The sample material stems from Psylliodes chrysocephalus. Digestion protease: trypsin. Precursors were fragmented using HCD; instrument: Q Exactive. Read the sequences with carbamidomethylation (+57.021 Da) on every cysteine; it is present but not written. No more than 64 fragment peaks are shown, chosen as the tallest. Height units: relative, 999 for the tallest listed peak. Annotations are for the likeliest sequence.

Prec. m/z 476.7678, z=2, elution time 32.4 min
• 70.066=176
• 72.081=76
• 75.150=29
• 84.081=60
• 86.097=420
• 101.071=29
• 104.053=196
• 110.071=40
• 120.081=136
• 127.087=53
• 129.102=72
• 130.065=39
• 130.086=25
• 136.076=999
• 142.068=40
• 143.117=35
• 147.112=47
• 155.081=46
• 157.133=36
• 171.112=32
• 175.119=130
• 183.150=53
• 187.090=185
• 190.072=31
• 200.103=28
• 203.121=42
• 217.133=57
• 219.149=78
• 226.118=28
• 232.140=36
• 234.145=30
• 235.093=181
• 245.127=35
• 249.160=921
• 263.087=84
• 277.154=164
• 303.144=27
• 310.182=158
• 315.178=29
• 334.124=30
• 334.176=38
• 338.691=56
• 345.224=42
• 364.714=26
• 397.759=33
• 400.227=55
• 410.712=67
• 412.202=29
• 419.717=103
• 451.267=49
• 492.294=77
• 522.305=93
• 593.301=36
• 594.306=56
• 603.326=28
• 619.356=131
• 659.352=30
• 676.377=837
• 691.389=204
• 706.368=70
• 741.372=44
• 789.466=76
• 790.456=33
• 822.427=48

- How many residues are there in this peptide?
  Peptide length = 8 residues.

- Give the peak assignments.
  70.07 (immonium P), 86.10 (immonium L/I), 127.09 (internal GP-CO), 136.08 (immonium Y), 143.12 (internal LG-CO), 155.08 (internal GP), 171.11 (internal LG), 175.12 (y1+), 226.12 (internal GPA), 249.16 (a2+), 277.15 (b2+), 310.18 (y5++), 334.18 (b3+), 338.69 (y6++), 451.27 (y3+), 522.31 (y4+), 619.36 (y5+), 659.35 (y6-NH3+), 676.38 (y6+), 789.47 (y7+)

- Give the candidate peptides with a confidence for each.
  - YLGPAYLR (high)
Looks chimeric with: MMAQFIGR, 2+, precursor 477.24. Ions: 232.14 (y2+), 263.09 (b2+), 334.12 (b3+), 345.22 (y3+), 492.29 (y4+), 691.39 (y6+), 822.43 (y7+)